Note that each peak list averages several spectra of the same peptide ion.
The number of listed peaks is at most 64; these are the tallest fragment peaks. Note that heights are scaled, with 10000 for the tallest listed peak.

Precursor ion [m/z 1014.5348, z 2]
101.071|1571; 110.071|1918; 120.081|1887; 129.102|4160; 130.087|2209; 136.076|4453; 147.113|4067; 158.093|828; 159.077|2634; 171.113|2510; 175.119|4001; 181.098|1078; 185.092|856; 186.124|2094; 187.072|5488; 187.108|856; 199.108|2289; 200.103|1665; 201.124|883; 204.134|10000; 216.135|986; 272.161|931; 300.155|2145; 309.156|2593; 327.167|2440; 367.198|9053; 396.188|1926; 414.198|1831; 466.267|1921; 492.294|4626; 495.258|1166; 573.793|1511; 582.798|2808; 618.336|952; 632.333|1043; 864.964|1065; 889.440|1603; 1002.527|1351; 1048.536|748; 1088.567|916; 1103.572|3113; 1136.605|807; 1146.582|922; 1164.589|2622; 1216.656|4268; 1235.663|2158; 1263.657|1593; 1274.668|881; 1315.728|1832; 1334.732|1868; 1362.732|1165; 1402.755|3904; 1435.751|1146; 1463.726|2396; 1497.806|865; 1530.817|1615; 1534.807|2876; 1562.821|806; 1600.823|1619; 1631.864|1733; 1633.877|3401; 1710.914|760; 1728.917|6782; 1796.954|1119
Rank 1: DAIPTQSVLTITSNVVYGK and a sodium ion in place of a proton (+21.982 Da), position not fixed by the fragments
P(correct): 0.99
Alternatives: none close
Protein match: Formate acetyltransferase 1 (pflB, P09373)
Ion assignments:
imm(Q) 101.071
imm(Y) 136.076
a2+ 159.077
b2+ 187.072
a3+ 272.161
b3+ 300.155
internal PTQ-H2O 309.156
internal PTQ 327.167
internal PTQS 414.198
y16++ 864.964
y8+ 889.440
y9+ 1002.527
y10+ 1103.572
y11+ 1216.656
y12+ 1315.728
y13+ 1402.755
y14+ 1530.817
y15+ 1631.864
y16-H2O+ 1710.914
y16+ 1728.917

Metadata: Sample: Escherichia coli. The technique used to fragment the peptides was HCD.